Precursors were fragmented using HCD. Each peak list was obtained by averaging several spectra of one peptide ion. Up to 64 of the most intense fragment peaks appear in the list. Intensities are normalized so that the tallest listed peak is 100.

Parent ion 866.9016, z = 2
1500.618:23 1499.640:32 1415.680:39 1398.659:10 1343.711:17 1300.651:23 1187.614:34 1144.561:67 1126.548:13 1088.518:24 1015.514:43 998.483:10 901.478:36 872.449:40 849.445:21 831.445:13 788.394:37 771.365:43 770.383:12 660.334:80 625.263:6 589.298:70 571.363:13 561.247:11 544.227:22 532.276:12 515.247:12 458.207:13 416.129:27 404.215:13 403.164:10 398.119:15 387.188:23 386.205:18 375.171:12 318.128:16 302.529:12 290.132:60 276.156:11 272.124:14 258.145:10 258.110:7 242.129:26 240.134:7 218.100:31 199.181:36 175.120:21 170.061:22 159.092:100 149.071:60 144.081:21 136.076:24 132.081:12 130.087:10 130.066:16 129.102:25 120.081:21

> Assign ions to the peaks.
276.16 (y2 +EK) | 404.22 (y3 +Q) | 532.28 (y4 +Q) | 589.30 (y5 +G) | 660.33 (y6 +A) | 788.39 (y7 +Q) | 901.48 (y8 +L) | 1015.51 (y9 +N) | 1144.56 (y10 +E) | 1300.65 (y12 +GV) | 1415.68 (y13 +D) | 318.13 (b2 +WM) | 129.10 (y1-H2O) | 130.09 (y1-NH3) | 258.15 (y2-H2O) | 386.21 (y3-H2O) | 387.19 (y3-NH3) | 515.25 (y4-NH3) | 770.38 (y7-H2O) | 771.37 (y7-NH3) | 998.48 (y9-NH3) | 1126.55 (y10-H2O) | 1398.66 (y13-NH3) | 290.13 (a2) | 258.11 (internal-QE) | 272.12 (internal-DGV) | 403.16 (internal-MDGV) | 159.09 (imm W)

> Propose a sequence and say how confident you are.
WMDGVENLQAGQQEK
Confidence: 0.99

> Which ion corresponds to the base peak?
Ion: imm W. m/z: 159.092. Corresponds to the immonium ion of tryptophan.

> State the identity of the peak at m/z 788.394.
Peak at m/z 788.394, assigned y7: the last 7 residues (QAGQQEK), charge 1+.

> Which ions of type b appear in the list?
b2.